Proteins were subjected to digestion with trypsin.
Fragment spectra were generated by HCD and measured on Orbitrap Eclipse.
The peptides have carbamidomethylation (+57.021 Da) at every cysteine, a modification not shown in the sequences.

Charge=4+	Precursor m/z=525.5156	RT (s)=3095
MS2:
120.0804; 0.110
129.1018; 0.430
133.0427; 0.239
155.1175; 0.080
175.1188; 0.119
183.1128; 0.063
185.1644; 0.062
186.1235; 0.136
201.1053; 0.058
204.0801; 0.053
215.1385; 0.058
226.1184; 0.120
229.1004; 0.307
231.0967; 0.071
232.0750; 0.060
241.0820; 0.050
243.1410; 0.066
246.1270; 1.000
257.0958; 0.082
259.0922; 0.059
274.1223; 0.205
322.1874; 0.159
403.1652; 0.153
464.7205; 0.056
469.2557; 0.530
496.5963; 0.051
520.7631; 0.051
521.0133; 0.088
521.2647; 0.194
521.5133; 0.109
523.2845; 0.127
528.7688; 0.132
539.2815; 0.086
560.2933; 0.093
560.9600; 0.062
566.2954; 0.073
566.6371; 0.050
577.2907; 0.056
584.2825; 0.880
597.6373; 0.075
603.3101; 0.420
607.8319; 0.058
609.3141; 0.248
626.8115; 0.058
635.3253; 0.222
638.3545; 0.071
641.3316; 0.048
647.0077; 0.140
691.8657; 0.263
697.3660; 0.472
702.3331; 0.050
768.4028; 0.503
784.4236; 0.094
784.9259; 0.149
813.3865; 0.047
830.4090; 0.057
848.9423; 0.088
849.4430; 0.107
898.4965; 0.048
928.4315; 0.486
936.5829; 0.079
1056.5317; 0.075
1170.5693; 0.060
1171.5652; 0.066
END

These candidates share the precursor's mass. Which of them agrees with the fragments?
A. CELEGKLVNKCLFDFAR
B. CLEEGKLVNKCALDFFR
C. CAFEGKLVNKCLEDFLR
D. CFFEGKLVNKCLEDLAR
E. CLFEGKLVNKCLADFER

B, i.e. CLEEGKLVNKCALDFFR. Match counts for b and y ions: 16 for A, 22 for B, 3 for C, 5 for D and 6 for E.

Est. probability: 0.99
Fragment ions: 246.1270: a2, 584.2825: y4, 469.2557: y3, 768.4028: y6, 928.4315: y7, 697.3660: y5, 691.8657: y11++, 609.3141: y15+++, 133.0427: a1, 635.3253: y10++, 274.1223: b2, 521.2647: precursor-H2O++++ iso1, 322.1874: y2, 403.1652: b3, 784.9259: y13++ iso1, 647.0077: y16+++, 186.1235: internal GK, 528.7688: y8++, 523.2845: y13+++, 175.1188: y1, 120.0804: imm. F, 521.5133: precursor-H2O++++ iso2, 849.4430: y14++ iso1, 784.4236: y13++, 521.0133: precursor-H2O++++, 848.9423: y14++, 1056.5317: y8, 566.2954: y14+++, 231.0967: internal EE-CO, 1171.5652: y9 iso1, 1170.5693: y9, 232.0750: internal CA, 259.0922: internal EE, 626.8115: y10-NH3++, 830.4090: b7, 464.7205: y7++, 204.0801: internal CA-CO, 241.0820: internal EE-H2O, 813.3865: b7-NH3